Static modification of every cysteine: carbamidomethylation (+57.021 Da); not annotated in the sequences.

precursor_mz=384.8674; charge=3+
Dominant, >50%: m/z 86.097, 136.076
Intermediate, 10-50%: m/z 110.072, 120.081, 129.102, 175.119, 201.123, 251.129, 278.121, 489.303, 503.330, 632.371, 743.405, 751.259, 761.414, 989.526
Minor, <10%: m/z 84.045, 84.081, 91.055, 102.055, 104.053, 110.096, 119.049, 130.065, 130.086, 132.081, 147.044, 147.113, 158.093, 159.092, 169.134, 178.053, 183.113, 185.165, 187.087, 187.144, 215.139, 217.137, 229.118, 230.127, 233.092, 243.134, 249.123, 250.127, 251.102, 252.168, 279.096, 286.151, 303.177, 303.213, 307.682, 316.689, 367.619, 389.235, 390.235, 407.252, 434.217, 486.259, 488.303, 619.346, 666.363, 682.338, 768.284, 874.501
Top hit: YDIEESIKR, 0.99
PTMs: none
Explained intensity: 60%
Bonds covered: 7 of 8
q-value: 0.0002
Observed mass: 1151.580 Da
What each peak is: 175.12 y1, 303.21 y2, 503.33 y4, 252.17 y4^2, 632.37 y5, 316.69 y5^2, 761.41 y6, 874.50 y7, 989.53 y8, 279.10 b2, 158.09 y1-NH3, 307.68 y5-H2O^2, 743.41 y6-H2O, 486.26 y8-H2O^2, 251.10 a2, 183.11 SI-H2O internal, 201.12 SI internal, 215.14 IE-CO internal, 229.12 DI internal, 243.13 IE internal, 84.05 imm(E-H2O), 84.08 imm(K-NH3), 86.10 imm(L/I), 102.06 imm(E), 136.08 imm(Y)

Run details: This one is from Nematostella vectensis. The digest was prepared with trypsin. MS instrument: Q Exactive. Note that fragments of known charge are reported as if singly charged.